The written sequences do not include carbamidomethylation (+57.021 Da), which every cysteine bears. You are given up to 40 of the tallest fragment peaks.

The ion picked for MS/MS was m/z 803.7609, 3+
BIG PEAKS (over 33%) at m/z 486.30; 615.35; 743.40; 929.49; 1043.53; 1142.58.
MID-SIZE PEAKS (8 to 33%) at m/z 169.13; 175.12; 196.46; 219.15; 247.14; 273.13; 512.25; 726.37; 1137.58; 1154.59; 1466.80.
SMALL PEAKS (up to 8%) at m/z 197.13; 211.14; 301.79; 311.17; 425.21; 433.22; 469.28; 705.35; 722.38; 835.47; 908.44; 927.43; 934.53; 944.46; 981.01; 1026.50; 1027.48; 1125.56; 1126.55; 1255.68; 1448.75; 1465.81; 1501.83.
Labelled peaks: {"y1": 175.12, "y4": 486.30, "y5": 615.35, "y6": 743.40, "y7": 929.49, "y8": 1043.53, "y9": 1142.58, "y10": 1255.68, "y12": 1465.81, "b2": 247.14, "b3": 433.22, "b8": 944.46, "b10": 1154.59, "y4-NH3": 469.28, "y8-NH3": 1026.50, "y9-NH3": 1125.56, "b8-NH3": 927.43, "b10-NH3": 1137.58, "a2": 219.15, "internal-PV-CO": 169.13, "internal-PV": 197.13, "internal-PL": 211.14, "internal-PVN": 311.17, "internal-PVNN": 425.21, "internal-PVNNS": 512.25}
Candidate: VFWPVNNSPLLVNWQEPTLR, probability 0.99
Monoisotopic mass: 2408.2641 Da
Precursor mass error: -1.3 ppm
Matched intensity: 85%
Bond coverage: 11 of 19
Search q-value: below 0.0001
From protein: laccase (SMACR_08663, A0A8S8ZMV0)
Location: 298-317
Organism: Sordaria macrospora

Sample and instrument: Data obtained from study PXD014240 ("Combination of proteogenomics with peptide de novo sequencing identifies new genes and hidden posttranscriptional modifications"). Species: Sordaria macrospora. Sample conditions: strain: R19027 (wild type); genotype: wild type; genome: PRJNA391581; material: mycelium; time: 7 days; medium: BMM liquid medium; method: trypsin digestion, pH 8. The protease used was trypsin.